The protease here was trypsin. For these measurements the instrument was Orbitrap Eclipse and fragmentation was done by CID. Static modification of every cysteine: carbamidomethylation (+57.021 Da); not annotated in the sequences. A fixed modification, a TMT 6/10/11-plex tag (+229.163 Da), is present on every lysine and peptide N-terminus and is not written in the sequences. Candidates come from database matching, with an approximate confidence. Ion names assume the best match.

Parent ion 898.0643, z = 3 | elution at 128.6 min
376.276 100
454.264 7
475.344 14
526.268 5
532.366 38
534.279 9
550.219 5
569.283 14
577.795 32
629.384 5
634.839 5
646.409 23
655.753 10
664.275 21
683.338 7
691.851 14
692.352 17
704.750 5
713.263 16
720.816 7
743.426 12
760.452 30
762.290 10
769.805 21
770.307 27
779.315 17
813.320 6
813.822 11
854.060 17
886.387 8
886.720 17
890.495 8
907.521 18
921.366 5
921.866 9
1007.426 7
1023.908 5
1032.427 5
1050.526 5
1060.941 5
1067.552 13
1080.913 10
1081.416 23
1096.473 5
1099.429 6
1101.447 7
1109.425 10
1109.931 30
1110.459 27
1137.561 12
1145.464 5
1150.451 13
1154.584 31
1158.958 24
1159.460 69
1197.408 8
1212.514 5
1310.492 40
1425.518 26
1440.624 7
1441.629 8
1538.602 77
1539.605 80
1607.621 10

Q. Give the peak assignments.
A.
376.276  y1
1539.605  b10 iso1
1538.602  b10
1310.492  b8
532.366  y3
577.795  y8^2+
1154.584  y8
760.452  y5
1425.518  b9
646.409  y4
907.521  y6
692.352  y10^2+ iso1
691.851  y10^2+
475.344  y2
569.283  y8-NH3^2+
1067.552  y7
1137.561  y8-NH3
743.426  y5-NH3
1607.621  b11-H2O
534.279  y7^2+
1441.629  b10-H3PO4 iso1
890.495  y6-NH3
1197.408  b7
1440.624  b10-H3PO4
683.338  y10-NH3^2+
454.264  y6^2+
1099.429  b7-H3PO4
1212.514  b8-H3PO4
629.384  y4-NH3
1050.526  y7-NH3

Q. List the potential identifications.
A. EFNS(ph)NS(ph)EIDISCFNNGVK (99%)

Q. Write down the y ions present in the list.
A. y1, y2, y3, y4, y5, y6, y7, y8 and y10.

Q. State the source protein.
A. Uncharacterized protein (PF3D7_0822900, Q8IB63), residues 1035 to 1052.